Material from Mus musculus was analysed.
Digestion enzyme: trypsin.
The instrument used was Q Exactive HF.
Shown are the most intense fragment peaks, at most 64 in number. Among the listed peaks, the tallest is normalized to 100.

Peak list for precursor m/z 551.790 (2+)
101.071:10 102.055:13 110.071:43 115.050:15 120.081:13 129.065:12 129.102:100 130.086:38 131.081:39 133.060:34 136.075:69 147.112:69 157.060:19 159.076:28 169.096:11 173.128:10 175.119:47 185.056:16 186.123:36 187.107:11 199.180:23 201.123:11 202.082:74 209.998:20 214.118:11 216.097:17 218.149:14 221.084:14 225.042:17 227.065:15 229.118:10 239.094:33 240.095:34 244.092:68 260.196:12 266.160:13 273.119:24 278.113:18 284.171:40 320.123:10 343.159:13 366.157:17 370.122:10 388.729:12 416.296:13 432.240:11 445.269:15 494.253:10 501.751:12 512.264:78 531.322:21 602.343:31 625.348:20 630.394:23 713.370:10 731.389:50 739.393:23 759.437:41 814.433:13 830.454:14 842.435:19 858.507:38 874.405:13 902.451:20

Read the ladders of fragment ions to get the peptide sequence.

The uncharged mass of the precursor at m/z 551.790 (2+) is 1101.565 Da.

Take water plus a proton (19.018) as the start and read the y series from the C-terminus:
y1 147.112: +128.094 = K
y2 218.149: +71.037 = A
y4 432.240: +214.091 = a gap, perhaps D + V
y5 531.322: +99.082 = V
y6 602.343: +71.021 = A
y7 731.389: +129.046 = E
y8 830.454: +99.065 = V
MH+ exceeds the last y ion by 272.12, corresponding to a gap, not read here

Stepping through the b ions from the N-terminus, beginning from a proton (1.007):
b2 159.076: +158.069 = a gap, perhaps A + S, or G + T
b3 273.119: +114.043 = N

The steps fix {158.069}NVEAV{214.091}AK, where a mass stands for residues that they leave open.

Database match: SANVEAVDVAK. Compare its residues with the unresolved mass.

158.069: SA, 158.069 by calculation
214.091: DV, 214.095 by calculation
The peptide's calculated mass is 1101.567 Da.

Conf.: 99%
Assignments:
147.112 y1+
218.149 y2+
432.240 y4+
531.322 y5+
266.160 y5++
602.343 y6+
731.389 y7+
830.454 y8+
159.076 b2+
273.119 b3+
129.102 y1-H2O+
130.086 y1-NH3+
201.123 y2-NH3+
713.370 y7-H2O+
131.081 a2+
343.159 int NVE
102.055 immonium E